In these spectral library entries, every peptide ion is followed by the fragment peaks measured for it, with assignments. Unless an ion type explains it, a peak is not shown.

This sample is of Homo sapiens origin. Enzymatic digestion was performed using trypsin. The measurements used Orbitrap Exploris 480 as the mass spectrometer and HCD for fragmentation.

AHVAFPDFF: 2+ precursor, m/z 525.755
120.0807 100 imm(F)
166.0859 35 y1
209.1040 21 b2
213.0864 8 int PD
308.1717 17 b3
313.1567 7 y2
379.2112 24 b4
738.3625 6 b7
Reliability: firm

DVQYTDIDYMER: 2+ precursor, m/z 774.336
136.0754 23 imm(Y)
175.1196 17 y1
187.1080 100 a2
215.1027 37 b2
343.1616 42 b3
598.2672 36 y4
713.2879 37 y5
826.3800 21 y6
941.4062 41 y7
1042.4526 83 y8
1205.5121 57 y9
Reliability: firm

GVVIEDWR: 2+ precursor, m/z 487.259
129.1022 65 a2
157.0970 35 b2
175.1194 12 y1
185.1649 36 int VI-CO
213.1599 5 int VI
256.1645 18 b3
344.1735 5 y2-NH3
361.1984 100 y2
476.2285 14 y3
605.2697 54 y4
718.3529 71 y5
817.4185 46 y6
Reliability: firm